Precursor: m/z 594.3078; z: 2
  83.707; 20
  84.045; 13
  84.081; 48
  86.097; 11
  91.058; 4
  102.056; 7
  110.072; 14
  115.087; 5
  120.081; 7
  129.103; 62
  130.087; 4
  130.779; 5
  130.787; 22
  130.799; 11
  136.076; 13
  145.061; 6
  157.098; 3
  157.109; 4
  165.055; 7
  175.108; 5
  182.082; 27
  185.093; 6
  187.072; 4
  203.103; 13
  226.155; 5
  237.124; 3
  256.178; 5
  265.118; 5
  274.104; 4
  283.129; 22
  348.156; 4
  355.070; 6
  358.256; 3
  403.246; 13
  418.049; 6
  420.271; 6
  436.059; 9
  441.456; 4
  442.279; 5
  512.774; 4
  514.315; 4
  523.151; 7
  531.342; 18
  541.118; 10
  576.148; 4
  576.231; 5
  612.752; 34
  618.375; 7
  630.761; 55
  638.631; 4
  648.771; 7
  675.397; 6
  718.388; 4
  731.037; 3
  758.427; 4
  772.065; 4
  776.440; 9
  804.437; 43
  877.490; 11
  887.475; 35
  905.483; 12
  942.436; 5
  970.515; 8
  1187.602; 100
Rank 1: RVFKSGETTY
Confidence in the match: 0.99
Runners-up: none
PTMs: none
Molecular formula: C53H82N14O17
Measured neutral mass: 1186.601 Da
Order not shown by the fragments: R1-V2
Identified fragments:
84.045 → immonium E-H2O
84.081 → immonium K-NH3
102.056 → immonium E
120.081 → immonium F
136.076 → immonium Y
182.082 → y1
256.178 → b2
265.118 → y2-H2O
274.104 → SGE internal
283.129 → y2
403.246 → b3
514.315 → b4-NH3
531.342 → b4
618.375 → b5
675.397 → b6
776.440 → a7
804.437 → b7
877.490 → a8
887.475 → b8-H2O
905.483 → b8
1187.602 → parent

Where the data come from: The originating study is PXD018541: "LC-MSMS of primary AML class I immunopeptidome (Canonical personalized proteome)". Species: Homo sapiens. Experimental condition: material: leukemic blasts; clinical group: acute myeloid leukemia; extract: MHC class I peptides. Prep note: protease digestion skipped. Source instrument: Q Exactive HF.